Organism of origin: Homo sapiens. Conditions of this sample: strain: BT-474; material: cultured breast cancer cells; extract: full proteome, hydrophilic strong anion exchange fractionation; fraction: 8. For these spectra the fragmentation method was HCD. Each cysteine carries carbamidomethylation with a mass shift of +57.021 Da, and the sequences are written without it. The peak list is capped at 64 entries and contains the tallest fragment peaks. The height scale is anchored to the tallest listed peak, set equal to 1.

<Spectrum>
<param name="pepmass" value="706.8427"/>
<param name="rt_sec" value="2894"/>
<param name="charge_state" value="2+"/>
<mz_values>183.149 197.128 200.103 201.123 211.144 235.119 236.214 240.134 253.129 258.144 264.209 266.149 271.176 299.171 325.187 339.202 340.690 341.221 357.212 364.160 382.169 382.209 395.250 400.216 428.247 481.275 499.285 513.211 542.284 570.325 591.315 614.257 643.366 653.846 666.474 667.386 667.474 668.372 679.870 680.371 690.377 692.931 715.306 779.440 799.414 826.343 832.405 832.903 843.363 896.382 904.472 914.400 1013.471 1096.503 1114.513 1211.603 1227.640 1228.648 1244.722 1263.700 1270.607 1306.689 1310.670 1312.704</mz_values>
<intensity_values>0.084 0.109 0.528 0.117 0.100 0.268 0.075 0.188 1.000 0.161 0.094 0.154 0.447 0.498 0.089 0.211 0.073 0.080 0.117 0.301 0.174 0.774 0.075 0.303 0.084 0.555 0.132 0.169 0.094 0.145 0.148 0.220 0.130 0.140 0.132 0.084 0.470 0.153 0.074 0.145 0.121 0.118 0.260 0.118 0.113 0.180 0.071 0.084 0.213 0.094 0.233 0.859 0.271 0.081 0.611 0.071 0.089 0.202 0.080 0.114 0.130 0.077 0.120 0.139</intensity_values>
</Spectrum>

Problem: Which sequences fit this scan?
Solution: (carb)-VGVTVAQTTMEPH
Probability correct: 0.99

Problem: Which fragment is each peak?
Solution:
b(2)	200.103
internal-VT	201.123
y(2)-H2O	235.119
internal-GVT-H2O	240.134
y(2)	253.129
internal-GVT	258.144
a(3)	271.176
b(3)	299.171
internal-GVTV	357.212
y(3)-H2O	364.160
y(3)	382.169
b(4)-H2O	382.209
b(4)	400.216
b(5)-H2O	481.275
b(5)	499.285
y(4)	513.211
b(6)	570.325
y(5)	614.257
b(7)-H2O	680.371
y(6)	715.306
y(7)-NH3	826.343
y(7)	843.363
y(8)-H2O	896.382
y(8)	914.400
y(9)	1013.471
y(10)-H2O	1096.503
y(10)	1114.513
y(12)	1270.607

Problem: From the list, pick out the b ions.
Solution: b2, b3, b4, b5 and b6.